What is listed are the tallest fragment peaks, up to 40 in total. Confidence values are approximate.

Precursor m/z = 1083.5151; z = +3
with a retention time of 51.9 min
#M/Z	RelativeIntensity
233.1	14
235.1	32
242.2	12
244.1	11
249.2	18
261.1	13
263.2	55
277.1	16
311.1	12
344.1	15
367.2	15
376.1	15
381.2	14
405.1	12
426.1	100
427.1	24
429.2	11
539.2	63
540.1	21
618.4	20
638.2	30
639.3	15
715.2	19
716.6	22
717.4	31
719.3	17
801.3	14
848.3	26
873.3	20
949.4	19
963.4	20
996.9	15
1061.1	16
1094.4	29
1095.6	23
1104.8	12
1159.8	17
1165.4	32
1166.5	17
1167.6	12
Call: DFYLVYIQSKPDPYSPGLAMDETGQNSGR
How sure: secure, 99%
PTMs: none
Monoisotopic mass: 3247.5132 Da
Error: +3.2 ppm
Intensity explained: 59%
Bond coverage: 12 of 28
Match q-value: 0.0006
Organism: Bacillus subtilis
Order not fixed by the main ion series: D1-F2, I7-K10, P11-S15, P16-L18, T23-R29
What each peak is:
y7+ 719.3
y8+ 848.3
y9+ 963.4
y10+ 1094.4
y11+ 1165.4
y14++ 716.6
y19++ 996.9
b2+ 263.2
b3+ 426.1
b4+ 539.2
b5+ 638.2
b6+ 801.3
a2+ 235.1
b3+ isotope 427.1
b4+ isotope 540.1
b5+ isotope 639.3
y11+ isotope 1166.5

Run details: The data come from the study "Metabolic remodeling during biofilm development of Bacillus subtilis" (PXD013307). Organism(s): Bacillus subtilis subsp. subtilis NCIB 3610 = ATCC 6051 = DSM 10. The peptides result from digestion with trypsin. Ions fragmented via HCD. Fragments were measured at unit resolution, so match them within 0.5 m/z.